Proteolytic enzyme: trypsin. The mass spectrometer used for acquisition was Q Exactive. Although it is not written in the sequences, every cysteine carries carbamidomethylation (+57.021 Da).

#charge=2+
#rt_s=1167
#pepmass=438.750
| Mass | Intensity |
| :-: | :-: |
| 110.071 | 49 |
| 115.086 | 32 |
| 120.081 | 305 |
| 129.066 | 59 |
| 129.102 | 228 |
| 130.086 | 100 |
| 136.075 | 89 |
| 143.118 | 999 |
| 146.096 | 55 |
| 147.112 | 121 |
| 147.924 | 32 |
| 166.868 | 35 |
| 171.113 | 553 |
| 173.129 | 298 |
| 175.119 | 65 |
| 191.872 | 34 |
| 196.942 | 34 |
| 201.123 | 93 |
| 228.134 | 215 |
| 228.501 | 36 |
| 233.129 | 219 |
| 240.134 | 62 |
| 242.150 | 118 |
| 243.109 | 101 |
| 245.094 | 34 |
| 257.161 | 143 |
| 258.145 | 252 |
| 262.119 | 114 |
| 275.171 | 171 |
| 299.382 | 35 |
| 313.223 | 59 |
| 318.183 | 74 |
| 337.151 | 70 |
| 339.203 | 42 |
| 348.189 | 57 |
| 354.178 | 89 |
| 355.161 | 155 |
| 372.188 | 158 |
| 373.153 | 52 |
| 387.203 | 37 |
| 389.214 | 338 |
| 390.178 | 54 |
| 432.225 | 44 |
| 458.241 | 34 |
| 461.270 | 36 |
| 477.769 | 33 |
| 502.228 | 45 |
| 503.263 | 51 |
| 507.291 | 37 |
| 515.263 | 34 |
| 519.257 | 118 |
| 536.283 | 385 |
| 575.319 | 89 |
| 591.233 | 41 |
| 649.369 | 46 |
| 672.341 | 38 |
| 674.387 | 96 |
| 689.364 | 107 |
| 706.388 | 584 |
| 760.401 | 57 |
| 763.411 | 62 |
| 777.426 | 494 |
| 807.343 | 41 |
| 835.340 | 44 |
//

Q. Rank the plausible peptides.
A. VAGLFNQK (99%)

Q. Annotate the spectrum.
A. a2 at 143.118; y6 at 706.388; b2 at 171.113; y7 at 777.426; y4 at 536.283; y3 at 389.214; imm. F at 120.081; y2-NH3 at 258.145; y1-H2O at 129.102; b3 at 228.134; y2 at 275.171; y3-NH3 at 372.188; y2-H2O at 257.161; y1 at 147.112; internal AGL at 242.150; y4-NH3 at 519.257; internal FN at 262.119; y6-NH3 at 689.364; internal NQ at 243.109; y1-NH3 at 130.086; internal GLF at 318.183; internal AG at 129.066; y7-NH3 at 760.401; internal FNQ at 390.178; internal LFNQ at 503.263; y5 at 649.369; internal GLFN at 432.225

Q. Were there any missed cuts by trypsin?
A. Missed cleavages: none.

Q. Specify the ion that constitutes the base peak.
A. Peak m/z 143.118 -> a2: the first 2 residues (VA), charge 1+, minus CO.